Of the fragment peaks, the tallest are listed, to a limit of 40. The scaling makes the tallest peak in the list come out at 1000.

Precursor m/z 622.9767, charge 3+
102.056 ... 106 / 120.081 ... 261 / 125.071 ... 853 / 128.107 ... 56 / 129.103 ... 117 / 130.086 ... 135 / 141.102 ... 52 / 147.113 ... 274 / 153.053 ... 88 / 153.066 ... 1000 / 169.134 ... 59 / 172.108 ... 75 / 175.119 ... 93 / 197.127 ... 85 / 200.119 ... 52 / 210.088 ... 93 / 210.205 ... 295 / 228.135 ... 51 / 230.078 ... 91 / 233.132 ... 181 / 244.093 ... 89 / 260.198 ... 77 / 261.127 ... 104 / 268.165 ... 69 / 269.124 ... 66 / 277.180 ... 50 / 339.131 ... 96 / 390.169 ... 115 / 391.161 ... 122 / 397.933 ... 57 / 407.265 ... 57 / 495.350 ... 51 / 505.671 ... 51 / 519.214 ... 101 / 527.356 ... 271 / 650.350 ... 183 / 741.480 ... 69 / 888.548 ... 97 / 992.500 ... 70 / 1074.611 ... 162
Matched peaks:
- 102.06: immonium E
- 120.08: immonium F
- 129.10: y1-18
- 130.09: y1-17
- 147.11: y1
- 197.13: b2-64
- 233.13: a2
- 260.20: y2
- 261.13: b2
- 390.17: b3
- 391.16: internal NEF
- 407.27: y3
- 519.21: b4
- 650.35: y5
- 992.50: y8
Possible peptides: {"M(+15.99)LEEIGSVDNINEFIK": 0.99}
PTMs: oxidation on M1 | Formula: C81H131N19O29S | Calculated mass: 1865.9081 Da | Explained intensity: 33% | Cleavages seen: 8 of 15 | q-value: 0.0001 | Protein's organism: Cupriavidus necator | Precursor neutral mass: 1865.908 Da

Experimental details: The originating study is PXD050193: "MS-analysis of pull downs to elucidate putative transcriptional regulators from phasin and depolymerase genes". The sample was prepared from Cupriavidus necator H16. Conditions of this sample: strain: Re2058/pCB113 (derived from H16); material: promoter pull-down eluate from crude protein extract; medium: mineral salts medium with canola oil and urea; treatment: promoter DNA pull-down. Cleaved with trypsin. The data come from Q Exactive HF. These are deconvoluted peaks, so an ion of higher charge, the precursor included, can appear at its 1+ m/z.